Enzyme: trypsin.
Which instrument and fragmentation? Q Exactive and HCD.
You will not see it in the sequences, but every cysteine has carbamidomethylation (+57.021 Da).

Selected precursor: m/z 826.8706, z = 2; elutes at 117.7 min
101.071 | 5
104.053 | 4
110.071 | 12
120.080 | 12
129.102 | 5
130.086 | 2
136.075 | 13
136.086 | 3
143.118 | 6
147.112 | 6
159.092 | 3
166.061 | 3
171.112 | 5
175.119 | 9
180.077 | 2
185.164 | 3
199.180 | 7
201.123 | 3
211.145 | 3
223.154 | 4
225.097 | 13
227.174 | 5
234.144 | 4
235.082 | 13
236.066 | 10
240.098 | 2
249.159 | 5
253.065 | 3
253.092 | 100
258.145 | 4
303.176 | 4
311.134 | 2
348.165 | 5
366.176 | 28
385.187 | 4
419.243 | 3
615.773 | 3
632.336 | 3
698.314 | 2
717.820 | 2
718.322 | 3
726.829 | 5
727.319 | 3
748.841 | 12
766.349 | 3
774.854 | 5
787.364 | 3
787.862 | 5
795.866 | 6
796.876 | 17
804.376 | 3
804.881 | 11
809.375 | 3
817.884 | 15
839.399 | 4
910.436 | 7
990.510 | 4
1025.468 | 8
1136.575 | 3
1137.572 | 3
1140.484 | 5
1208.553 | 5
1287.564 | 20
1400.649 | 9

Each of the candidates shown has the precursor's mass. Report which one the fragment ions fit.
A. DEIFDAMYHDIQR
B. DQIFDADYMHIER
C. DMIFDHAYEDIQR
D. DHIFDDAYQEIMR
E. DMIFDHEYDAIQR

Answer: D, DHIFDDAYQEIMR.

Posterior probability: 99%
Marked peaks: 175.119 [y1] | 419.243 [y3] | 839.399 [y6] | 910.436 [y7] | 1025.468 [y8] | 1287.564 [y10] | 1400.649 [y11] | 253.092 [b2] | 366.176 [b3] | 235.082 [b2-H2O] | 348.165 [b3-H2O] | 225.097 [a2] | 101.071 [immonium Q] | 104.053 [immonium M] | 110.071 [immonium H] | 120.080 [immonium F] | 136.075 [immonium Y]